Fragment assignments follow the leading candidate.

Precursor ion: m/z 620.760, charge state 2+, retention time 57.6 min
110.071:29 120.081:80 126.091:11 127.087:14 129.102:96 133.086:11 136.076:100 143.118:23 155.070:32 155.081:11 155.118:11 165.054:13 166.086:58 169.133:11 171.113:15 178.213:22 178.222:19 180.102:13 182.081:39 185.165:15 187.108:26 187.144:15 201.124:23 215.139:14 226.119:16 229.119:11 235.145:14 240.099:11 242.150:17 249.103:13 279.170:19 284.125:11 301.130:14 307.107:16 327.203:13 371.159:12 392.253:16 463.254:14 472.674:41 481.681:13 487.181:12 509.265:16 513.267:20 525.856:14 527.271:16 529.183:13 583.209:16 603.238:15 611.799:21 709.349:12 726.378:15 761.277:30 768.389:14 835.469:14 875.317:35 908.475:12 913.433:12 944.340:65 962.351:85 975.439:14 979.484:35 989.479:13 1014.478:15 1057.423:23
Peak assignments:
110.07	immonium H
120.08	immonium F
136.08	immonium Y
166.09	y1
279.17	y2
301.13	b2
472.67	b8-H2O 2+
481.68	b8 2+
761.28	b6
875.32	b7
944.34	b8-H2O
962.35	b8
1057.42	b9-H2O
Best match: YHDDTENSLF
Confidence: firm, 99%
Modifications: none | Matched intensity: 40% | Precursor neutral mass: 1239.505 Da | Order taken from the database: Y1-H2, D3-E6

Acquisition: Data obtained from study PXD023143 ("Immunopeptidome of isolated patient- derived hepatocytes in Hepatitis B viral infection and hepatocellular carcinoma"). Species sampled: Homo sapiens. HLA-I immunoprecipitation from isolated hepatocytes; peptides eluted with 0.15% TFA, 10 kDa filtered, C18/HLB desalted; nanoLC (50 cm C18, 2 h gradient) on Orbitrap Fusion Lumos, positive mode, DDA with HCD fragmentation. The sample: extract: HLA-I bound peptides (immunoprecipitation). Which protease was used? None; the peptides were measured undigested. MS instrument: Orbitrap Fusion Lumos | fragmentation: HCD.